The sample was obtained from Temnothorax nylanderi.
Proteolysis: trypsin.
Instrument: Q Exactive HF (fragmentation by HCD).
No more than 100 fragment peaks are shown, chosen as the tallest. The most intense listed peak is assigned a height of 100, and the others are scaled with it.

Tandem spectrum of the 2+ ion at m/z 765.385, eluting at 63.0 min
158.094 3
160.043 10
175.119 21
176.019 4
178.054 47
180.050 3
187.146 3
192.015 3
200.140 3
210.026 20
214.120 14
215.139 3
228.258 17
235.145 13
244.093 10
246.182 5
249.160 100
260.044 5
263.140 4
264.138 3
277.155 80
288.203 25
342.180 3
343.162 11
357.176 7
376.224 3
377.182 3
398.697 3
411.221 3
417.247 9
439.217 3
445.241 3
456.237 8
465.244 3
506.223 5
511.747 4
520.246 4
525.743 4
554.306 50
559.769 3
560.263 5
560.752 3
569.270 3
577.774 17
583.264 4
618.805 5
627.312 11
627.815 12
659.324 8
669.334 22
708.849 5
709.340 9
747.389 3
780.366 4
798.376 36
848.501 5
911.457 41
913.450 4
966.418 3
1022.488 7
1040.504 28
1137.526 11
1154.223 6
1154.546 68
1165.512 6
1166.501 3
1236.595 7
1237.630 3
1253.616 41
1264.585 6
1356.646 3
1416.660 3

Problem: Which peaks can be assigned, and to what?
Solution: y1-NH3 158.094, y1 175.119, int VN 214.120, int YV-CO 235.145, int NE 244.093, a2 249.160, int YV 263.140, b2 277.155, y2 288.203, int VNE 343.162, int NEL 357.176, b3 376.224, int YVN 377.182, y3 417.247, y7^2 456.237, int YVNE 506.223, y8-H2O^2 511.747, y4 554.306, y9-NH3^2 569.270, y9^2 577.774, y10^2 627.312, y10^2 13C 627.815, y5 669.334, y11^2 708.849, y6-H2O 780.366, y6 798.376, y7 911.457, y8-H2O 1022.488, y8 1040.504, y9-NH3 1137.526, y9 1154.546, y10-NH3 1236.595, y10 1253.616

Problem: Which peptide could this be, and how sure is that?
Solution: LYVNELEDHEIR
Certainty: very strong
Alternatives: -

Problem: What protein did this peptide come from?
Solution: Vitellogenin-3-like (LOC112462905, A0A6J1QVR6, Temnothorax curvispinosus), residues 411 to 422 (shared; other genes: 1).

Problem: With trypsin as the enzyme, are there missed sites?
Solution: None were missed.